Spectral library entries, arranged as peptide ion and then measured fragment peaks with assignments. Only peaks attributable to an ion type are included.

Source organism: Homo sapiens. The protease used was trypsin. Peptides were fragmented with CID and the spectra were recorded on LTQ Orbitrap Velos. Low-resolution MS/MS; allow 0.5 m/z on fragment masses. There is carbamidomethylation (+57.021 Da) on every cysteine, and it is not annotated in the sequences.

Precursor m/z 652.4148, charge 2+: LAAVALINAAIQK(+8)
256.2, 11% (b3)
266.2, 10% (y2-NH3)
283.2, 12% (y2)
355.3, 12% (b4)
396.3, 33% (y3)
398.3, 11% (a5)
426.3, 25% (b5)
440.2, 19% (y8²⁺)
467.3, 37% (y4)
468.3, 15% (y4 iso1)
511.3, 11% (a6)
538.3, 19% (y5)
539.3, 54% (b6)
540.3, 10% (b6 iso1)
748.4, 11% (b8-H2O or y7-NH3)
765.5, 100% (y7)
766.5, 28% (b8)
837.5, 27% (b9)
838.5, 16% (b9 iso1)
878.5, 57% (y8)
879.6, 21% (y8 iso1)
908.6, 39% (b10)
949.5, 76% (y9)
950.5, 23% (y9 iso1)
1021.6, 19% (b11)
1149.7, 10% (b12)
Certainty: near certain, 99%

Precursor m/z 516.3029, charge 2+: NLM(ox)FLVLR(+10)
185.1, 6% (y1)
200.1, 21% (a2)
228.1, 14% (b2)
298.3, 21% (y2)
358.1, 6% (b3-NH3)
375.2, 25% (b3)
397.3, 39% (y3)
398.4, 7% (y3 iso1)
402.8, 16% (y6²⁺)
459.4, 24% (y7²⁺)
618.3, 7% (b5-NH3)
635.3, 17% (b5)
636.3, 7% (b5 iso1)
657.4, 100% (y5)
658.4, 30% (y5 iso1)
734.3, 7% (b6)
804.4, 96% (y6)
805.4, 36% (y6 iso1)
Certainty: near certain, 99%

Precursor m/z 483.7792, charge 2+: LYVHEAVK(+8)
249.2, 50% (a2)
277.1, 39% (b2)
345.8, 27% (y6²⁺)
427.4, 35% (y7²⁺)
454.2, 33% (y4)
591.2, 91% (y5)
592.2, 26% (y5 iso1)
690.4, 100% (y6)
691.4, 33% (y6 iso1)
812.4, 14% (b7)
853.4, 17% (y7)
Certainty: near certain, 99%